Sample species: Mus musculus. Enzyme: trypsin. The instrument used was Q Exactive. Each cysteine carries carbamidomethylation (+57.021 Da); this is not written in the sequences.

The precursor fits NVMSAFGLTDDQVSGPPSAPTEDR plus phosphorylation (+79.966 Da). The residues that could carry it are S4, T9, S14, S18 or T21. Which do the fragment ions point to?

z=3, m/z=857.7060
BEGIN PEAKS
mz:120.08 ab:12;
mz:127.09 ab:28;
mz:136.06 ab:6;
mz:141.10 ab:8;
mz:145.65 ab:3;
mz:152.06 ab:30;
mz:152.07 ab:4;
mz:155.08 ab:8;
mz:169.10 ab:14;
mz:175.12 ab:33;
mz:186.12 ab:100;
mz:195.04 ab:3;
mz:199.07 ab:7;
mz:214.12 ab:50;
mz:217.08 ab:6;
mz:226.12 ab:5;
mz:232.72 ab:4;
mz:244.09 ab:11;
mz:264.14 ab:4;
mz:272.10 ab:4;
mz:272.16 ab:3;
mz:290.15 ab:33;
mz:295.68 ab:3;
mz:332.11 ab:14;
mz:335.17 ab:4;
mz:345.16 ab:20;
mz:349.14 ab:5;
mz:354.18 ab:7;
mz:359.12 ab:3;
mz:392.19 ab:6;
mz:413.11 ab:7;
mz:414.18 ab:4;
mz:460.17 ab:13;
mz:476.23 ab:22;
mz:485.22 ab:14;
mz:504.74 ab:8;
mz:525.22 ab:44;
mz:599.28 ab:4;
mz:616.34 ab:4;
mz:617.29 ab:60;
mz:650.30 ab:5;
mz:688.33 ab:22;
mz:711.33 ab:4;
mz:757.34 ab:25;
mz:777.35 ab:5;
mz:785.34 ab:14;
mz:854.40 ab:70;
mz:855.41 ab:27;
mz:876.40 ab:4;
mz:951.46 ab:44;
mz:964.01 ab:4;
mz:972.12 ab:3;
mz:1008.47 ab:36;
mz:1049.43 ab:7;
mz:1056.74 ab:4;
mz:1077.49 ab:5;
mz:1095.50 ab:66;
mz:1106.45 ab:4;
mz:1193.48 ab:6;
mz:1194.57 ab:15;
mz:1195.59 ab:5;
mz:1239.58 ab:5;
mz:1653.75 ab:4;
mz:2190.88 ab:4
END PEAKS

site: S18 | peptide: NVMSAFGLTDDQVSGPPS[Phospho]APTEDR. The ion evidence from y5 at 617.29 and y6 at 688.33 matches a modified S18 and not a modification on T21. The observation of y9 2+ at 525.22, y9 at 1049.43 and y10 at 1106.45 is consistent with S18 and inconsistent with S14. There is a fit between y9 2+ at 525.22, y9 at 1049.43 and y11 at 1193.48 and S18, and none between y9 2+ at 525.22, y9 at 1049.43 and y11 at 1193.48 and T9.

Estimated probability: 0.99
Annotation:
175.12: y1 +R
290.15: y2 +D
617.29: y5 +PTE
688.33: y6 +A
1049.43: y9 +PPS[Phospho]
525.22: y9 2+
1106.45: y10 +G
1193.48: y11 +S
214.12: b2 +NV
345.16: b3 +M
650.30: b6 +SAF
599.28: y5-H2O
757.34: y7-H3PO4
854.40: y8-H3PO4
951.46: y9-H3PO4
476.23: y9-H3PO4 2+
1008.47: y10-H3PO4
504.74: y10-H3PO4 2+
1095.50: y11-H3PO4
1194.57: y12-H3PO4
1653.75: y16-H3PO4
414.18: b4-H2O
485.22: b5-H2O
186.12: a2
127.09: int. GP-CO
141.10: int. AP-CO
155.08: int. GP
169.10: int. AP
199.07: int. TD-H2O
217.08: int. TD
244.09: int. DQ
272.16: int. GLT
332.11: int. TDD
359.12: int. DDQ
460.17: int. TDDQ
120.08: imm(F)